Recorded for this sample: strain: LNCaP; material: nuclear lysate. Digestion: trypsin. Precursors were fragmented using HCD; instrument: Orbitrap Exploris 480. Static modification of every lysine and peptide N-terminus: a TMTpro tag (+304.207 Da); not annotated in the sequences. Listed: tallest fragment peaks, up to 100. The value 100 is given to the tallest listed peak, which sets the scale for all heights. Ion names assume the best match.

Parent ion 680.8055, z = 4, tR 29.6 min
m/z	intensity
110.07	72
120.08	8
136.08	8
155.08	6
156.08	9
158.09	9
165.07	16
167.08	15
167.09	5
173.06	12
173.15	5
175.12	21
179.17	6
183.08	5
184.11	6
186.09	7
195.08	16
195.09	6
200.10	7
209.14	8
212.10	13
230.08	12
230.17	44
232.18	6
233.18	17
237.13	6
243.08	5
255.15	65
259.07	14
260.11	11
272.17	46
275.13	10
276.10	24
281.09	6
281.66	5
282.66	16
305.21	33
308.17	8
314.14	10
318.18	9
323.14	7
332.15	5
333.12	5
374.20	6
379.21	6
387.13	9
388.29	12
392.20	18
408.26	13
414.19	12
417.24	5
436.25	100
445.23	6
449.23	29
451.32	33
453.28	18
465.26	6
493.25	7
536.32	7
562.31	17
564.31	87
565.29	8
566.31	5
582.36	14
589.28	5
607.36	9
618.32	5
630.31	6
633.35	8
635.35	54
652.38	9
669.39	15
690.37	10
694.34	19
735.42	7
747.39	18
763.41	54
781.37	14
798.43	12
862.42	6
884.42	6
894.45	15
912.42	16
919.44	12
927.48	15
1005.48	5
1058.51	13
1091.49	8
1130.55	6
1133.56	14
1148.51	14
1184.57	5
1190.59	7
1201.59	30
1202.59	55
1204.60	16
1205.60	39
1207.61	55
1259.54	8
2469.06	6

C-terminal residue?
V (valine).

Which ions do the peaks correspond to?
255.15 y2; 392.20 y3; 449.23 y4; 562.31 y5; 281.66 y5^2; 633.35 y6; 690.37 y7; 747.39 y8; 374.20 y8^2; 862.42 y9; 919.44 y10; 1091.49 y12; 1148.51 y13; 436.25 b1; 564.31 b2; 635.35 b3; 763.41 b4; 894.45 b5; 237.13 y2-H2O; 1259.54 y14-NH3; 618.32 b3-NH3; 1005.48 b6-NH3; 408.26 a1; 536.32 a2; 607.36 a3; 735.42 a4; 186.09 internal-GGA; 230.08 internal-GGD; 308.17 internal-LGH; 332.15 internal-GHH; 333.12 internal-M(ox)QG; 379.21 internal-ALGH; 445.23 internal-LGHH; 110.07 imm H; 305.21 whole tag

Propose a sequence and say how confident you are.
MQAQMQM(ox)QM(ox)QGGDGDGGALGHHV
Match probability: 0.98
Other candidates: none in contention

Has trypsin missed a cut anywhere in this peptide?
No site was missed.

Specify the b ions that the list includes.
b1, b2, b3, b4 and b5.

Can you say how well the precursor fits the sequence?
Calculated m/z: 680.8047; error: +1.2 ppm.